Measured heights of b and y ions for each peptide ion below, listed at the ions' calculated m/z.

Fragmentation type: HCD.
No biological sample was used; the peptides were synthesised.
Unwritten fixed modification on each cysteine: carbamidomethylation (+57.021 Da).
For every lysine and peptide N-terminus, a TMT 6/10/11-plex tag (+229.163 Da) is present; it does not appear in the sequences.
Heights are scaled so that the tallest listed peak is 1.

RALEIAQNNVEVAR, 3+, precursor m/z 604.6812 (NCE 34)
175.12,0.39(y(1)) 193.64,0.04(b(1)^2) 229.16,0.03(b(2)^2) 246.16,0.11(y(2)) 285.70,0.05(b(3)^2) 345.22,0.33(y(3))
350.22,1.00(b(4)^2) 386.27,0.03(b(1)) 406.76,0.38(b(5)^2) 442.28,0.56(b(6)^2) 465.24,0.03(y(8)^2) 474.27,0.51(y(4))
500.76,0.02(y(9)^2) 506.31,0.68(b(7)^2) 557.30,0.01(y(10)^2) 563.33,0.52(b(8)^2) 570.39,0.02(b(3)) 573.34,0.32(y(5))
620.35,0.74(b(9)^2) 669.89,0.22(b(10)^2) 687.38,0.30(y(6)) 699.44,0.18(b(4)) 734.41,0.40(b(11)^2) 783.94,0.10(b(12)^2)
801.42,0.46(y(7)) 812.52,0.11(b(5)) 819.46,0.10(b(13)^2) 883.56,0.16(b(6)) 929.48,0.18(y(8)) 1000.52,0.14(y(9))
1113.60,0.05(y(10)) 1125.66,0.02(b(8)) 1239.70,0.01(b(9))

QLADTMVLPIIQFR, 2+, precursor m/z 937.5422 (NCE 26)
175.12,0.17(y(1)) 322.19,0.05(y(2)) 358.23,0.56(b(1)) 450.25,0.09(y(3)) 471.31,0.41(b(2)) 542.35,0.32(b(3))
657.38,1.00(b(4)) 758.42,0.17(b(5)) 773.47,0.51(y(6)) 886.55,0.32(y(7)) 889.47,0.24(b(6)) 985.62,0.22(y(8))
988.53,0.47(b(7)) 1101.62,0.64(b(8)) 1116.66,0.15(y(9)) 1217.71,0.73(y(10)) 1311.75,0.08(b(10)) 1332.73,0.26(y(11))
1403.77,0.28(y(12)) 1424.84,0.07(b(11)) 1516.86,0.27(y(13)) 1552.90,0.03(b(12))

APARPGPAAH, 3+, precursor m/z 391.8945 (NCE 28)
156.08,0.97(y(1)) 227.11,0.06(y(2)) 275.14,0.04(y(6)^2) 301.21,0.10(b(1)) 313.20,0.12(b(4)^2) 390.24,0.03(b(6)^2)
395.20,0.04(y(4)) 437.24,0.10(y(9)^2) 438.77,0.02(b(7)^2) 452.23,0.02(y(5)) 469.30,0.06(b(3)) 474.28,0.31(b(8)^2)
509.80,1.00(b(9)^2) 549.28,0.10(y(6)) 873.47,0.04(y(9))

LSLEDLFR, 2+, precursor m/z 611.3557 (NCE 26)
175.12,0.31(y(1)) 322.19,0.04(y(2)) 343.25,0.18(b(1)) 430.29,0.03(b(2)) 435.27,1.00(y(3)) 543.37,0.05(b(3))
550.30,0.15(y(4)) 672.41,0.14(b(4)) 679.34,0.03(y(5)) 787.44,0.94(b(5)) 792.43,0.03(y(6)) 879.46,0.19(y(7))
900.52,0.24(b(6)) 1047.59,0.23(b(7))